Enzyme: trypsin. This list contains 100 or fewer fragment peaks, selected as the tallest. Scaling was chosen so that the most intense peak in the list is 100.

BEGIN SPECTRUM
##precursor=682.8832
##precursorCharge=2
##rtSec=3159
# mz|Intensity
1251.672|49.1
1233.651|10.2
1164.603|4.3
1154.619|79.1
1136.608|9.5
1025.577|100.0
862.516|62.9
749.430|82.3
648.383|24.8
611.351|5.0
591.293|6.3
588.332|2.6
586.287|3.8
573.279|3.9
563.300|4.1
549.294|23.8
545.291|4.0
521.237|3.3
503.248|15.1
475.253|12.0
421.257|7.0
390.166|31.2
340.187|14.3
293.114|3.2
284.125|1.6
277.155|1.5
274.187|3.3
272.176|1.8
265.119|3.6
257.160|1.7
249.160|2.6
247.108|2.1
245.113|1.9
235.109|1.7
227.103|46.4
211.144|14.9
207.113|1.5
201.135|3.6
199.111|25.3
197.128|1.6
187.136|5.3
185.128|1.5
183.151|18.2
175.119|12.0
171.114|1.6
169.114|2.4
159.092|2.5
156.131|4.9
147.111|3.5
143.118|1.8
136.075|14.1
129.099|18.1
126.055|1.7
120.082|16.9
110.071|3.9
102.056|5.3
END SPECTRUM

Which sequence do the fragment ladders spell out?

For the precursor at m/z 682.8832 in charge state 2+, the neutral mass is 1363.752 Da.

Reading from the C-terminal end, the y series starts at water plus a proton (19.018):
y1 175.119: +156.101 = R
y2 274.187: +99.068 = V
y3 421.257: +147.070 = F
y5 648.383: +227.126 = possibly A + R, or L/I + N, or Q + V (order not shown)
y6 749.430: +101.047 = T
y7 862.516: +113.086 = L/I
y8 1025.577: +163.061 = Y
y9 1154.619: +129.042 = E
y10 1251.672: +97.053 = P
Mass difference, last y ion to MH+: 113.09 = L/I

b ladder (N-terminus first), start = proton (1.007):
b2 211.144: +210.137 = possibly L/I + P (order not shown)
b3 340.187: +129.043 = E
b4 503.248: +163.061 = Y

These steps get as far as LPEYLT<227.126>FVR, leaving the gaps open. Any L could be I.

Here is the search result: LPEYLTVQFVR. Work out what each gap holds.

227.126 = VQ (calculated 227.127)
The peptide's calculated mass is 1363.750 Da.

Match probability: 0.99
Explained peaks:
m/z 102.056: immonium E
m/z 120.082: immonium F
m/z 136.075: immonium Y
m/z 175.119: y1
m/z 183.151: a2
m/z 211.144: b2
m/z 227.103: int(PE)
m/z 249.160: int(YL-CO)
m/z 257.160: y2-NH3
m/z 265.119: int(EY-CO)
m/z 274.187: y2
m/z 277.155: int(YL)
m/z 293.114: int(EY)
m/z 340.187: b3
m/z 390.166: int(PEY)
m/z 421.257: y3
m/z 475.253: a4
m/z 503.248: b4
m/z 648.383: y5
m/z 749.430: y6
m/z 862.516: y7
m/z 1025.577: y8
m/z 1136.608: y9-H2O
m/z 1154.619: y9
m/z 1233.651: y10-H2O
m/z 1251.672: y10